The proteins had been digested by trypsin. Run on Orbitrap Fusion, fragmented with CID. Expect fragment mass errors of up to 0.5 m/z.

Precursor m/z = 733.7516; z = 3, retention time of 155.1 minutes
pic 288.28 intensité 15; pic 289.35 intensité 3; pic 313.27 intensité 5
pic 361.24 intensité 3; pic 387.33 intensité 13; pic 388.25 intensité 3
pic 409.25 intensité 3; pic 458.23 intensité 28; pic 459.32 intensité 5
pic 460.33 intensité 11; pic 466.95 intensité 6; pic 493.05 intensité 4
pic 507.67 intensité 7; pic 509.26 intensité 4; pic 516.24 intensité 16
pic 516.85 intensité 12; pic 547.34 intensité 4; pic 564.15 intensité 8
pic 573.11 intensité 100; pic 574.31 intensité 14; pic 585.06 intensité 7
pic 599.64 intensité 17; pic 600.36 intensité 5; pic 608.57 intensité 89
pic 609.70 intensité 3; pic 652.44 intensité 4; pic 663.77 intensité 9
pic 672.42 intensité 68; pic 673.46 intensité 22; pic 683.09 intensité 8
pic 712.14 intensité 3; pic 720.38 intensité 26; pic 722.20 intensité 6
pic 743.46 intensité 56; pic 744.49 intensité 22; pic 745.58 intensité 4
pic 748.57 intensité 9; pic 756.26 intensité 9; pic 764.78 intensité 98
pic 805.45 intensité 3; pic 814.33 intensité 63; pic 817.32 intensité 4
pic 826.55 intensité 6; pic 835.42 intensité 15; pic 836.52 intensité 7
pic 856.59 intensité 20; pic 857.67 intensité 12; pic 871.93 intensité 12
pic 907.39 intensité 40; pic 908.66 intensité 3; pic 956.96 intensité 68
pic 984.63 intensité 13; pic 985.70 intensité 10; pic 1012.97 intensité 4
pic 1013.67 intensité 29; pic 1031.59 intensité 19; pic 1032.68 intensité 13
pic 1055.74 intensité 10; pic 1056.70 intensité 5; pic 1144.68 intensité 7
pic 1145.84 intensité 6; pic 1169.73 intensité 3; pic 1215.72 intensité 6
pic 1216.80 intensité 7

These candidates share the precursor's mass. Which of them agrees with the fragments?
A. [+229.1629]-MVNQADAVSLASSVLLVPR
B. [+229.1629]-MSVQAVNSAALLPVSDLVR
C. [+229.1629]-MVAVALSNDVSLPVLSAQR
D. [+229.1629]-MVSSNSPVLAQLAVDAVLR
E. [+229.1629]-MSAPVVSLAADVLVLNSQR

The peptide is [+229.1629]-MVSSNSPVLAQLAVDAVLR (D). Matched b and y ions by option: 4 for A, 4 for B, 6 for C, 21 for D and 2 for E.

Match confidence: 99%
Marked peaks: 573.11 [b_9^2]; 764.78 [b_13^2]; 608.57 [b_10^2]; 672.42 [y_6]; 956.96 [b_17^2]; 814.33 [b_14^2]; 743.46 [y_7]; 907.39 [b_16^2]; 458.23 [y_4]; 744.49 [y_7 13C]; 673.46 [y_6 13C]; 856.59 [y_8]; 1031.59 [b_8]; 599.64 [b_10-H2O^2]; 835.42 [b_6]; 288.28 [y_2]; 387.33 [y_3]; 984.63 [y_9]; 1032.68 [b_8 13C]; 871.93 [b_15^2]; 857.67 [y_8 13C]; 460.33 [b_2]; 1055.74 [y_10]; 985.70 [y_9 13C]; 683.09 [y_13^2]; 585.06 [y_11^2]; 1144.68 [b_9]; 836.52 [b_6 13C]; 1215.72 [b_10]; 459.32 [y_4 13C]; 1056.70 [y_10 13C]; 493.05 [y_9^2]; 547.34 [b_3]; 388.25 [y_3 13C]; 361.24 [b_1]